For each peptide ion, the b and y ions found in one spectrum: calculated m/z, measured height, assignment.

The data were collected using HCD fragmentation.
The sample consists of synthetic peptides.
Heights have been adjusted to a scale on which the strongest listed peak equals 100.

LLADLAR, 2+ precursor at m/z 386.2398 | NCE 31
<pre>
175.119 | 30.2 "y1"
227.175 | 14.6 "b2"
246.156 | 3.5 "y2"
298.213 | 1.6 "b3"
359.240 | 50.9 "y3"
413.239 | 1.0 "b4"
474.267 | 17.7 "y4"
545.304 | 100.0 "y5"
658.388 | 28.4 "y6"
</pre>

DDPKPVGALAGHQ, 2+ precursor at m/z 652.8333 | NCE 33
<pre>
147.076 | 23.9 "y1"
231.061 | 4.9 "b2"
284.135 | 29.4 "y2"
328.114 | 11.4 "b3"
341.157 | 23.4 "y3"
390.698 | 0.5 "b8++"
412.194 | 21.3 "y4"
425.233 | 35.4 "y9++"
447.240 | 0.5 "b9++"
456.209 | 1.5 "b4"
482.759 | 0.3 "b10++"
489.280 | 12.1 "y10++"
525.278 | 10.8 "y5"
537.806 | 52.8 "y11++"
553.262 | 1.9 "b5"
579.799 | 4.0 "b12++"
595.320 | 2.8 "y12++"
596.315 | 4.7 "y6"
652.330 | 2.9 "b6"
653.337 | 39.8 "y7"
709.352 | 0.4 "b7"
752.405 | 6.9 "y8"
780.389 | 1.5 "b8"
849.458 | 100.0 "y9"
893.473 | 1.2 "b9"
964.510 | 1.1 "b10"
977.553 | 2.8 "y10"
1021.531 | 3.7 "b11"
1074.605 | 1.2 "y11"
1158.590 | 0.7 "b12"
</pre>

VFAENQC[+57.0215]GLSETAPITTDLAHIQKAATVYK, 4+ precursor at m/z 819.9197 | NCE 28
<pre>
147.113 | 11.4 "y1"
247.144 | 15.2 "b2"
310.176 | 15.1 "y2"
318.181 | 8.8 "b3"
409.245 | 3.2 "y3"
447.224 | 6.8 "b4"
615.354 | 5.4 "y11++"
624.019 | 21.0 "y17+++"
689.325 | 6.0 "b6"
753.406 | 7.9 "y21+++"
779.933 | 7.9 "y14++"
830.457 | 37.7 "y15++"
863.451 | 3.9 "y24+++"
886.999 | 13.0 "y16++"
906.377 | 13.1 "b8"
908.520 | 4.6 "y8"
935.525 | 100.0 "y17++"
971.044 | 12.5 "y18++"
1019.461 | 11.3 "b9"
1021.568 | 11.8 "y19++"
1086.089 | 3.8 "y20++"
1128.534 | 5.8 "b21++"
1129.605 | 12.4 "y21++"
</pre>

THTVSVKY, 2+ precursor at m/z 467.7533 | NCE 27
<pre>
182.081 | 31.7 "y1"
239.114 | 100.0 "b2"
263.635 | 0.6 "b5++"
310.176 | 37.5 "y2"
313.169 | 1.1 "b6++"
340.162 | 18.8 "b3"
377.216 | 10.0 "b7++"
409.245 | 4.8 "y3"
417.229 | 30.3 "y7++"
439.230 | 12.3 "b4"
496.277 | 12.7 "y4"
526.262 | 18.9 "b5"
595.345 | 13.1 "y5"
625.330 | 29.5 "b6"
696.393 | 67.7 "y6"
753.425 | 7.7 "b7"
833.452 | 1.4 "y7"
</pre>

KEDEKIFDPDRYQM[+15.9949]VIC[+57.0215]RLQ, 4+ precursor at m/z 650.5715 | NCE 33
<pre>
147.076 | 42.5 "y1"
258.145 | 4.6 "b2"
260.160 | 4.5 "y2"
288.650 | 0.8 "y4++"
315.658 | 0.8 "b5++"
345.192 | 1.9 "y5++"
372.200 | 6.7 "b6++"
373.172 | 11.1 "b3"
416.262 | 1.8 "y3"
445.735 | 4.0 "b7++"
468.244 | 2.1 "y7++"
502.214 | 6.4 "b4"
503.248 | 23.7 "b8++"
532.266 | 8.9 "y12+++"
532.273 | 8.9 "y8++"
555.602 | 4.1 "b13+++"
576.292 | 18.4 "y4"
604.614 | 9.2 "b14+++"
613.805 | 0.9 "y9++"
630.309 | 37.3 "b5"
637.637 | 2.4 "b15+++"
689.376 | 17.8 "y5"
691.855 | 7.0 "y10++"
700.024 | 1.9 "y16+++"
743.038 | 2.7 "y17+++"
743.393 | 11.1 "b6"
749.369 | 5.1 "y11++"
768.870 | 2.0 "b12++"
781.380 | 5.9 "y18+++"
788.445 | 6.7 "y6"
797.895 | 100.0 "y12++"
818.403 | 2.7 "b19+++"
824.395 | 13.0 "y19+++"
832.899 | 2.7 "b13++"
855.409 | 19.4 "y13++"
906.417 | 3.8 "b14++"
928.943 | 26.1 "y14++"
935.480 | 1.4 "y7"
955.951 | 1.2 "b15++"
985.485 | 6.7 "y15++"
1005.489 | 3.3 "b8"
</pre>

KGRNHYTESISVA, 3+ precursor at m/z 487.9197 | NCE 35
<pre>
189.123 | 22.5 "y2"
276.155 | 1.5 "y3"
297.167 | 3.3 "b5++"
378.699 | 8.4 "b6++"
429.222 | 12.7 "b7++"
456.268 | 1.8 "b4"
493.744 | 35.2 "b8++"
537.260 | 100.0 "b9++"
593.327 | 10.9 "b5"
593.802 | 37.2 "b10++"
605.314 | 2.0 "y6"
637.318 | 52.8 "b11++"
686.852 | 6.3 "b12++"
756.390 | 10.3 "b6"
857.438 | 1.7 "b7"
986.480 | 5.6 "b8"
1073.512 | 3.2 "b9"
</pre>